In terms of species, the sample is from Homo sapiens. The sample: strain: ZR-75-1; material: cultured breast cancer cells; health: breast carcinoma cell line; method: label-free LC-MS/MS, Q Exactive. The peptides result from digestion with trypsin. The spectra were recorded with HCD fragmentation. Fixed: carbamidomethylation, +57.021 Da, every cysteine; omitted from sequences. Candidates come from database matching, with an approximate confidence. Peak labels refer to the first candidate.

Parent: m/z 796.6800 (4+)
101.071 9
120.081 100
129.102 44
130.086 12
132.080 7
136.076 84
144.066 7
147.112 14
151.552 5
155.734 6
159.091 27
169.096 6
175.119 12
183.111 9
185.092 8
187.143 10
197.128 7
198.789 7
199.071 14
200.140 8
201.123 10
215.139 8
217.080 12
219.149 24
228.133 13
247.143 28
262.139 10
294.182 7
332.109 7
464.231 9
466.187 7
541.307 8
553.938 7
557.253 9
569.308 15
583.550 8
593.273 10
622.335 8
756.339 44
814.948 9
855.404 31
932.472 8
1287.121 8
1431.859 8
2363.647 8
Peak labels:
- immonium Q, 101.071
- immonium F, 120.081
- y1-H2O, 129.102
- y1-NH3, 130.086
- immonium Y, 136.076
- y1, 147.112
- internal TD-H2O, 199.071
- internal LN-CO, 200.140
- internal TD, 217.080
- a2, 219.149
- internal LN, 228.133
- b2, 247.143
- y2, 262.139
- y4, 464.231
- y5, 593.273
- y6, 756.339
- y7, 855.404
- b8, 932.472
Best hit: VFAEN(deam)KEIQKLAEQFVLLNLVYETTDK [0.40]; else VFAENKEIQKLAEQFVLLNLVYETTDK with an M+1 precursor [0.40]
A deamidated peptide is hard to tell from a heavier isotope of the unmodified one.